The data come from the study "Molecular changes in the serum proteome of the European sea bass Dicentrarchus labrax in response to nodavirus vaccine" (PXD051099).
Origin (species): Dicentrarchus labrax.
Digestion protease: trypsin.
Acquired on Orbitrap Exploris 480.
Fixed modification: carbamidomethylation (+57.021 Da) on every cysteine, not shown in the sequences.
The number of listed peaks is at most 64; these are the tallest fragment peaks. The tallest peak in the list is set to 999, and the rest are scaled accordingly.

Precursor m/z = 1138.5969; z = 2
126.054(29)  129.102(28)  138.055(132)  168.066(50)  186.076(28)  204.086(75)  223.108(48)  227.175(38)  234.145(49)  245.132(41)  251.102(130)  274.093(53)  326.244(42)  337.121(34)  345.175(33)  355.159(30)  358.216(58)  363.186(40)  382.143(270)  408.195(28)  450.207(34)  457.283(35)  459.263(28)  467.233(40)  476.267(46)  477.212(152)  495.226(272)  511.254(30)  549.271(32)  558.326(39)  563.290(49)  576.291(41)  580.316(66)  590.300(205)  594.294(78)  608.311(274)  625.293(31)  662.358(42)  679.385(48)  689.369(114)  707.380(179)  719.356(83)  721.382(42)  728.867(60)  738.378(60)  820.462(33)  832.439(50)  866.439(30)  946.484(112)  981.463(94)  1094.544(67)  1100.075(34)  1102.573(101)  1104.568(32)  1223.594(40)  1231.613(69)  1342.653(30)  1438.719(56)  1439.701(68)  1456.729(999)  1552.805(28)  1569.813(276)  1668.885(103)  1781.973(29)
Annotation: 1456.729 y13; 1569.813 y14; 608.311 b5; 495.226 b4; 382.143 b3; 590.300 b5-H2O; 707.380 b6; 477.212 b4-H2O; 251.102 b2; 689.369 b6-H2O; 946.484 y8; 1668.885 y15; 1102.573 y10; 719.356 y6; 1231.613 y11; 1439.701 y13-NH3; 580.316 a5; 728.867 y13 2+; 358.216 internal-MLL; 1438.719 y13-H2O; 832.439 y7; 234.145 y2; 223.108 a2; 679.385 a6; 476.267 y4; 326.244 internal-LLV; 245.132 internal-ML; 467.233 a4; 363.186 y3; 227.175 internal-LL; 457.283 internal-MLLV; 820.462 b7; 345.175 y3-H2O; 625.293 internal-PQEGVN; 511.254 internal-PQEGV; 1342.653 y12-NH3; 355.159 internal-PQE; 1781.973 y16; 408.195 internal-YML; 129.102 y1-H2O
Ranking: {"SYMLLVLPQEGVNIQDIESK": "99%"}
Theoretical neutral mass: 2275.1770 Da | Precursor mass error: +1.0 ppm | Share of listed intensity explained: 79% | Bonds covered: 14 of 19 | Precursor neutral mass: 2275.179 Da | Order not fixed by the main ion series: S1-Y2, P8-Q9, G11-V12, Q15-D16, S19-K20